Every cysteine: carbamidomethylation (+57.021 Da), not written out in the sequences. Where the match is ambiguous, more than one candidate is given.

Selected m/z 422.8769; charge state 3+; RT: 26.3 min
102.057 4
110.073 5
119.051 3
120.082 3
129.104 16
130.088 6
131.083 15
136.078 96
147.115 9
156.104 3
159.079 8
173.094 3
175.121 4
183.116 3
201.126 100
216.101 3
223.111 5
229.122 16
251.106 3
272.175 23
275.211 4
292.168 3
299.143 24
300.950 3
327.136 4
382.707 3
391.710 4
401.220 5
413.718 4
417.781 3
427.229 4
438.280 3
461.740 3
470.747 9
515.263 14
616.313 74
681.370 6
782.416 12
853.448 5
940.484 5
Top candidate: YYSATENYKK
Reliability: 99%
Mods: none | Precursor error: +12.7 ppm | Matched intensity: 42% | From protein: Helix-turn-helix transcriptional regulator (RAK27_03760, A0AAW9JW89) | Location: 208-217 | Species: Carnobacterium maltaromaticum | Neutral mass: 1265.609 Da | Order not shown by the fragments: E6-N7
Fragment matches:
147.12	y1+
275.21	y2+
438.28	y3+
681.37	y5+
782.42	y6+
391.71	y6++
853.45	y7+
427.23	y7++
940.48	y8+
470.75	y8++
327.14	b2+
129.10	y1-H2O+
130.09	y1-NH3+
382.71	y6-H2O++
461.74	y8-H2O++
299.14	a2+
102.06	imm. E
136.08	imm. Y

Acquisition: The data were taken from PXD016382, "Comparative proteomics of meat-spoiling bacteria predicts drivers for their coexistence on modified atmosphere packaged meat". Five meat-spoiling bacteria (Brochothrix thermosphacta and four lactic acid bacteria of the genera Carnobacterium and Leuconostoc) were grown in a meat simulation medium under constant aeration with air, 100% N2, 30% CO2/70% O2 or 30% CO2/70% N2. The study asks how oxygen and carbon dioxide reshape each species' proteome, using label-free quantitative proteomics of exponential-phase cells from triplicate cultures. Conditions of this sample: material: bacterial cells; medium: meat simulation medium; time: exponential growth phase. The peptides result from digestion with trypsin. Spectra were recorded on Q Exactive HF-X using HCD fragmentation.